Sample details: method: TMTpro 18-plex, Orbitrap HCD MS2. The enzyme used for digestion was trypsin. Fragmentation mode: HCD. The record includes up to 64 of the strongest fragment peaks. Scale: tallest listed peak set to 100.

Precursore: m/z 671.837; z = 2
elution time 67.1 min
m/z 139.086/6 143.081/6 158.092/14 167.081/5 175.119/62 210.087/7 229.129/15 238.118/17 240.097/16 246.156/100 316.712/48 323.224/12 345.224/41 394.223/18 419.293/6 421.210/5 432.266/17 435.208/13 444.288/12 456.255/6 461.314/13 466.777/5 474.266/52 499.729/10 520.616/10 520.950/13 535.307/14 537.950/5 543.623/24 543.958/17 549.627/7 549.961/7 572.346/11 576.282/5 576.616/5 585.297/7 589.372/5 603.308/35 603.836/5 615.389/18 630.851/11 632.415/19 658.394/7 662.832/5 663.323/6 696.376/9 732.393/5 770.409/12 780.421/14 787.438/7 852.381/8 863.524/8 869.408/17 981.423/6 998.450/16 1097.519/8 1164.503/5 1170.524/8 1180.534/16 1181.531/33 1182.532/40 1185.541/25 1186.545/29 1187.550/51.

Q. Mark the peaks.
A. y1 +R at 175.119; y2 +A at 246.156; y3 +V at 345.224; y4 +E at 474.266; y5 +E at 603.308; b1 +[+304.2071]-R at 461.314; b2 +Q at 589.372; b4 +C[+47.9847]E at 869.408; b4(2+) at 435.208; b5 +E at 998.450; b5(2+) at 499.729; b6 +V at 1097.519; y1-NH3 at 158.092; y2-NH3 at 229.129; y4-H2O at 456.255; y5-H2O at 585.297; b2-NH3 at 572.346; b4-NH3 at 852.381; b5-NH3 at 981.423; precursor-H2O(2+) at 662.832; precursor-NH3(2+) at 663.323

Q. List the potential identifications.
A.
* [+304.2071]-RQC[+47.9847]EEVAR - 90%